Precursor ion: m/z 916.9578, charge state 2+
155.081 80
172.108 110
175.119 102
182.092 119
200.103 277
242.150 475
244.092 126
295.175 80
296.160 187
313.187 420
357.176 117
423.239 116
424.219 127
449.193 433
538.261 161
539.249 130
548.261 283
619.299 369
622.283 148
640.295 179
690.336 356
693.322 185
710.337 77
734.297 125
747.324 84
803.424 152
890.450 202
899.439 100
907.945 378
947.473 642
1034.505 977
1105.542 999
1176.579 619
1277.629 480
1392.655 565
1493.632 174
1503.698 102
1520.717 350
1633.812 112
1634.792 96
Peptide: QALQDTAASGSLAAVC[+57.0215]NR (very likely)
PTMs: carbamidomethylation on C16 | Elemental formula: C73H125N25O28S | Calculated monoisotopic mass: 1831.8847 Da | Precursor error: +8.9 ppm | Share of listed intensity explained: 89% | Bonds covered: 15 of 17 | Source protein: HEAT repeat-containing protein (TGGT1_231600, A0A125YHR1) | Protein positions: 900-917 | Organism: Toxoplasma gondii | Observed mass: 1831.901 Da | Order not shown by the fragments: Q1-A2, C16-N17
Marked peaks: 172.108 a2, 175.119 y1, 182.092 b2-H2O, 200.103 b2, 242.150 int. LQ, 244.092 int. QD, 295.175 b3-H2O, 296.160 b3-NH3, 313.187 b3, 357.176 int. LQD, 423.239 b4-H2O, 424.219 b4-NH3, 449.193 y3, 538.261 b5-H2O, 539.249 b5-NH3, 548.261 y4, 619.299 y5, 640.295 b6-NH3, 690.336 y6, 803.424 y7, 890.450 y8, 907.945 parent-H2O 2+, 947.473 y9, 1034.505 y10, 1105.542 y11, 1176.579 y12, 1277.629 y13, 1392.655 y14, 1503.698 y15-NH3, 1520.717 y15

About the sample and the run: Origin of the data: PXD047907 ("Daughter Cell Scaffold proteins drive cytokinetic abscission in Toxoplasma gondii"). Sample from Toxoplasma gondii GT1. The study characterises Daughter Cell Scaffold proteins (DCS1, DCS2, PP2A-B2/DCS3) needed for cytokinetic abscission in Toxoplasma gondii tachyzoites. HA-tagged auxin-degradable strains and the parental Tir1 strain were used in anti-HA co-immunoprecipitations, with input and bound fractions analysed by mass spectrometry to find interacting partners. Tachyzoite lysates immunoprecipitated with anti-HA (Protein A beads); inputs urea/trypsin digested, IPs digested with iST kit (Trypsin/LysC); nanoLC C18 90 min gradient on Q Exactive HF, DDA top20 HCD. Recorded for this sample: material: tachyzoites. The proteins were cleaved with trypsin.